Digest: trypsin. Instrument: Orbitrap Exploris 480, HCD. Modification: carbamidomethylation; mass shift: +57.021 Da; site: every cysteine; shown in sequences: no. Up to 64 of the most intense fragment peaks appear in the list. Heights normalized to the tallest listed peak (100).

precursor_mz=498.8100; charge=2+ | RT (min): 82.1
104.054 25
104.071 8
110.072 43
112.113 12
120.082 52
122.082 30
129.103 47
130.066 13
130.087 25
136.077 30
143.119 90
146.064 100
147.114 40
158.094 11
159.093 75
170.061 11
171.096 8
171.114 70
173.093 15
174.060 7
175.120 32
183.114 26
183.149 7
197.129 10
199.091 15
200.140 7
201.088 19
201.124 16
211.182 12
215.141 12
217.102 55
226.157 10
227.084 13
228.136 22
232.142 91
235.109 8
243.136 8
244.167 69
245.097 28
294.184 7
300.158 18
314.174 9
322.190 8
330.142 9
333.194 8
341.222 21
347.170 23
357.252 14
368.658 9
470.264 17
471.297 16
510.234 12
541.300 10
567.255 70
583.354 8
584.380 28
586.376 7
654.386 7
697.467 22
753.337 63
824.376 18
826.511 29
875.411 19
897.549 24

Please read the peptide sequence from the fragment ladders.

The precursor at m/z 498.8100, charge 2+, has a neutral mass of 995.605 Da.

y series, read from the C-terminus, starting from water plus a proton (19.018):
y1 147.114: +128.096 = K
y2 244.167: +97.053 = P
y3 357.252: +113.085 = L/I
y4 471.297: +114.045 = N
y5 584.380: +113.083 = L/I
y6 697.467: +113.087 = L/I
y7 826.511: +129.044 = E
y8 897.549: +71.038 = A
Gap between the last y ion and the whole peptide (MH+): 99.06 = V

b series (read from the N-terminus; start 1.007, a proton):
b2 171.114: +170.107 = a gap that may be A + V, or G + L/I (this step gives no order)
b3 300.158: +129.044 = E

It matches VAEILNLPK, which is 995.602 Da by calculation. Note that the steps do not separate L from I.

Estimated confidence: 99%
Interpreted peaks:
y1-H2O 129.103
y1-NH3 130.087
a2 143.119
y1 147.114
b2 171.114
y2-H2O 226.157
y2 244.167
b3 300.158
int. AEI 314.174
int. ILN 341.222
y3 357.252
int. EILN 470.264
y4 471.297
y5 584.380
y6 697.467
y7 826.511
y8 897.549